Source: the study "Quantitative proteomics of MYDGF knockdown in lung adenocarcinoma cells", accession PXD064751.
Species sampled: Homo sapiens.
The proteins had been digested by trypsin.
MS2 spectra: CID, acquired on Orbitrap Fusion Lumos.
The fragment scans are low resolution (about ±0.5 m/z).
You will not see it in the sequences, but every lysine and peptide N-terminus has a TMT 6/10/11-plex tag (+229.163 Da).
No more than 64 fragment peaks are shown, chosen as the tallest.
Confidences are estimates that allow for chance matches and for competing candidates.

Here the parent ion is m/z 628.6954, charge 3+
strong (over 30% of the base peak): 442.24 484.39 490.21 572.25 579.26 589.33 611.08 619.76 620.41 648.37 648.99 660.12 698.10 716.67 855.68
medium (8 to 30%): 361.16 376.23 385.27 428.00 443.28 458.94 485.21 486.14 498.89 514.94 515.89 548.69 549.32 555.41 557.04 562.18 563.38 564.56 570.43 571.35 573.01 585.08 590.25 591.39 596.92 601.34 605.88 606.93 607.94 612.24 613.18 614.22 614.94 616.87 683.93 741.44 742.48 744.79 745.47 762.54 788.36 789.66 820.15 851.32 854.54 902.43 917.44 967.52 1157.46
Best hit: VLGIELLEQAVEDAR - 99%
Mods: only the fixed ones; Chemical formula: C80[13C]4H143N20[15N]O27; Theoretical neutral mass: 1883.0567 Da; Precursor mass error: +4.1 ppm; Bond coverage: 11 of 14; Protein: tRNA (uracil-5-)-methyltransferase homolog B (TRMT2B, Q96GJ1); Location: 369-383; Observed mass: 1883.064 Da
Peak assignments:
361.16 → y3
490.21 → y4
589.33 → y5
660.12 → y6
788.36 → y7
917.44 → y8
572.25 → y10^2
442.24 → b2
741.44 → b5
854.54 → b6
967.52 → b7
484.39 → b7^2
613.18 → b9^2
648.37 → b10^2
698.10 → b11^2
762.54 → b12^2
820.15 → b13^2
855.68 → b14^2
443.28 → b2 iso1
590.25 → y5 iso1